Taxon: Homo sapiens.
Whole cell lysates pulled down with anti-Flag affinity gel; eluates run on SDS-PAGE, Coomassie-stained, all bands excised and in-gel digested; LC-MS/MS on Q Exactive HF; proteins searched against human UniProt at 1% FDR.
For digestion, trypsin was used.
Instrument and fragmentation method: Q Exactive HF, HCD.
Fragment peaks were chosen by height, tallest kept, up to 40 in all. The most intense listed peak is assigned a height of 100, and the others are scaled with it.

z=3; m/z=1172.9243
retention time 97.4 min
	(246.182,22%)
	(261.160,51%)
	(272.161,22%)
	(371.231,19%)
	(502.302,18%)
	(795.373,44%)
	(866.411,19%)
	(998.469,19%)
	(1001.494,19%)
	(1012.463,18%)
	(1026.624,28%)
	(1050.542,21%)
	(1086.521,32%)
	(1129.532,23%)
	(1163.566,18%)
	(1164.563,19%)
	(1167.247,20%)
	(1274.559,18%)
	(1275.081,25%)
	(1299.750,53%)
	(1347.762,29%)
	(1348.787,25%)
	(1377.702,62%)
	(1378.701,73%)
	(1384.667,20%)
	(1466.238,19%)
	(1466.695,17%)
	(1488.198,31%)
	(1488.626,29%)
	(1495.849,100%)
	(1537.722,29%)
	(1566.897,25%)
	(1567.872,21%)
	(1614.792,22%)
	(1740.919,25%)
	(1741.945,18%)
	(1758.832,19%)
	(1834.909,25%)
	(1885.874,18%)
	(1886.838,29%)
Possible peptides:
#1 LFVGGLNFNTDEQALEDHFSSFGPISEVVVVK and a sodium ion in place of a proton (+21.982 Da), position not fixed by the fragments (uncertain, 40%)
Precursor neutral mass: 3515.751 Da
Labelled peaks: 246.182 -> y2, 261.160 -> b2, 371.231 -> y7-H2O++, 1026.624 -> y10, 1167.247 -> prec-NH3+++, 1274.559 -> b23++, 1347.762 -> y13, 1885.874 -> b17